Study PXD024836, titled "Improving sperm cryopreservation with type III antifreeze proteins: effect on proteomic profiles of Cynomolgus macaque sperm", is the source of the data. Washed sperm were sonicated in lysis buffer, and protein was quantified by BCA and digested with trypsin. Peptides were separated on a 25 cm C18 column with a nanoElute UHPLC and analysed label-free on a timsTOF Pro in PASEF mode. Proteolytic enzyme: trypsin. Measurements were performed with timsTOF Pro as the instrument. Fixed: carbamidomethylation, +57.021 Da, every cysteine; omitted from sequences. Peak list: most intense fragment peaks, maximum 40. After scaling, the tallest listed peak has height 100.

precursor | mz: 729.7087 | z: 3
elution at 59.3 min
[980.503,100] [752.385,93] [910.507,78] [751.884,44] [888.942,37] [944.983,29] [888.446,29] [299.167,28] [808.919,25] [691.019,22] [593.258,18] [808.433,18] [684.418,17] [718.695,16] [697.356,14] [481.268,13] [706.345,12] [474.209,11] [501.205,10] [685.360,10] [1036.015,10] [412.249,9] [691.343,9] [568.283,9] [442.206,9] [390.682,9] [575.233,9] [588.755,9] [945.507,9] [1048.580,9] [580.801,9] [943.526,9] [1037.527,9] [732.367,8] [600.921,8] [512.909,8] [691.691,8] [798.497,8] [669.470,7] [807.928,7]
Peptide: VQALCLPETQHPEWPLLR
Match confidence: 90%
Other candidates: none
PTMs: only the fixed ones | Cleavages seen: 7 of 17 | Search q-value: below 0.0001 | Measured neutral mass: 2186.104 Da | Residues the ladder does not order: V1-Q2, P7-H11, P12-E13, W14-R18
Peak annotations:
[980.503,100](y16(2+)) [752.385,93](n/a) [910.507,78](y7) [751.884,44](y12(2+)) [888.942,37](y14(2+) 13C) [944.983,29](y15(2+)) [888.446,29](y14(2+)) [299.167,28](b3) [808.919,25](n/a) [691.019,22](n/a) [593.258,18](n/a) [808.433,18](y13(2+)) [684.418,17](y5) [718.695,16](n/a) [697.356,14](n/a) [481.268,13](n/a) [706.345,12](n/a) [474.209,11](n/a) [501.205,10](n/a) [685.360,10](b6) [1036.015,10](y17-NH3(2+)) [412.249,9](b4) [691.343,9](n/a) [568.283,9](n/a) [442.206,9](n/a) [390.682,9](n/a) [575.233,9](n/a) [588.755,9](n/a) [945.507,9](n/a) [1048.580,9](n/a) [580.801,9](n/a) [943.526,9](n/a) [1037.527,9](n/a) [732.367,8](n/a) [600.921,8](n/a) [512.909,8](n/a) [691.691,8](n/a) [798.497,8](n/a) [669.470,7](n/a) [807.928,7](n/a)